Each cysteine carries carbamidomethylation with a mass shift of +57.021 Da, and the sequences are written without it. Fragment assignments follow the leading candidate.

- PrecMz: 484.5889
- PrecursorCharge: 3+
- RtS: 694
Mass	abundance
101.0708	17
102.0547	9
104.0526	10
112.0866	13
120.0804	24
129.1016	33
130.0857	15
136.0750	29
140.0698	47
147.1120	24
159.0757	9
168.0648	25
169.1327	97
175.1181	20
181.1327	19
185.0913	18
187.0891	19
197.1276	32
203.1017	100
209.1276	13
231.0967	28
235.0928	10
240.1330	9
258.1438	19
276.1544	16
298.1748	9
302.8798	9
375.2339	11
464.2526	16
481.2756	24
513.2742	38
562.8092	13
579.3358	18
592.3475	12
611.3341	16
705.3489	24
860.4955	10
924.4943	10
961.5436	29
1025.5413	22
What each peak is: 147.1120 -> y1 +K; 464.2526 -> y4 +AM[+15.9949]V; 592.3475 -> y5 +K; 924.4943 -> y8 +GFQ; 1025.5413 -> y9 +T; 513.2742 -> y9++; 562.8092 -> y10++ +V; 611.3341 -> y11++ +P; 231.0967 -> b2 +TE; 129.1016 -> y1-H2O; 130.0857 -> y1-NH3; 860.4955 -> y8-CH4SO; 961.5436 -> y9-CH4SO; 481.2756 -> y9-CH4SO++; 579.3358 -> y11-CH4SO++; 203.1017 -> a2; 240.1330 -> internal-VTG-H2O; 258.1438 -> internal-VTG; 298.1748 -> internal-PVT; 101.0708 -> imm(Q); 102.0547 -> imm(E); 104.0526 -> imm(M); 120.0804 -> imm(F)
Call: TEPVTGFQKAM[+15.9949]VK 99%
PTMs: oxidation on M11; Elemental formula: C64H106N16O20S; Theoretical neutral mass: 1450.7490 Da; Precursor error: -2.8 ppm; Intensity explained: 55%; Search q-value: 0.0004; Protein match: Lipoamide acyltransferase component of branched-chain alpha-keto acid dehydrogenase complex, mitochondrial (Dbt, P53395); Position in protein: 253-265; Protein's organism: Mus musculus; Neutral mass: 1450.745 Da

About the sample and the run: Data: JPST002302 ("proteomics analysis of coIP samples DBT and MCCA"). Sampled organism(s): Mus musculus. Sample details: genotype: wild type; treatment: anti-DBT antibody pull-down. Digestion was done with trypsin. MS/MS on Q Exactive, fragmentation by HCD.